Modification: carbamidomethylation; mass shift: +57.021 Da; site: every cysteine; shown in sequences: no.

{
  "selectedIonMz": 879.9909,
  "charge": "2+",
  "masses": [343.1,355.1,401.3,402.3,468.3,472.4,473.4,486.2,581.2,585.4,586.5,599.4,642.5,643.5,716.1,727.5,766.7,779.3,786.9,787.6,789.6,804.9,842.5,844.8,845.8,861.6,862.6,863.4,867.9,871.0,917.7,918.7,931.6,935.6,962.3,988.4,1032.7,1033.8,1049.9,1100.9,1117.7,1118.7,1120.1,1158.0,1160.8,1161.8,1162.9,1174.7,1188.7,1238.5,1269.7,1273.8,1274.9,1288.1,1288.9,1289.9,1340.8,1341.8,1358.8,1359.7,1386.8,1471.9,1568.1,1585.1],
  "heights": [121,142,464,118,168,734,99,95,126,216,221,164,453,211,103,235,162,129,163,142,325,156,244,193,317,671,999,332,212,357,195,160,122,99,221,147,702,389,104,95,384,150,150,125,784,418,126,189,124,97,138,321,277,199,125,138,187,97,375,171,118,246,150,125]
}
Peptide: SVADLLQDQFGLALIR (99%)
Intensity explained: 60%
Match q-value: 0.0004
Residues whose order the peaks leave open: S1-D4
Ion assignments:
m/z 355.1: b4-H2O
m/z 401.3: y3
m/z 402.3: y3 M+1
m/z 468.3: b5-H2O
m/z 472.4: y4
m/z 473.4: y4 M+1
m/z 486.2: b5
m/z 581.2: y10++ or b6-H2O
m/z 585.4: y5
m/z 599.4: b6
m/z 642.5: y6
m/z 643.5: y6 M+1
m/z 727.5: b7
m/z 789.6: y7
m/z 842.5: b8
m/z 871.0: precursor-H2O++
m/z 917.7: y8
m/z 1032.7: y9
m/z 1033.8: y9 M+1
m/z 1117.7: b10
m/z 1118.7: b10 M+1
m/z 1160.8: y10
m/z 1161.8: y10 M+1
m/z 1174.7: b11
m/z 1269.7: b12-H2O
m/z 1273.8: y11
m/z 1274.9: y11 M+1
m/z 1340.8: b13-H2O
m/z 1358.8: b13
m/z 1359.7: b13 M+1
m/z 1386.8: y12
m/z 1471.9: b14
m/z 1585.1: b15

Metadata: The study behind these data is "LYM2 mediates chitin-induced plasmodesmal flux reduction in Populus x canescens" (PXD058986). Biological source: Populus tremula x Populus alba. The study asks whether poplar LYM2 paralogs and PcLYM2-2 splice variants are made as proteins and bind chitin. Leaf protein extracts of soil-grown grey poplar were enriched on chitin magnetic beads, and the pull-downs were separated by SDS-PAGE, digested in-gel and analysed by LC-MS/MS; there is no control group. Experimental condition: strain: INRA 717-1B4; material: leaf; extract: chitin bead affinity pull-down, SDS-PAGE gel slice in-gel tryptic digest. Proteins were proteolysed with trypsin. Measurements were performed with LTQ Orbitrap Velos as the instrument. Fragment m/z values are accurate only to about 0.5.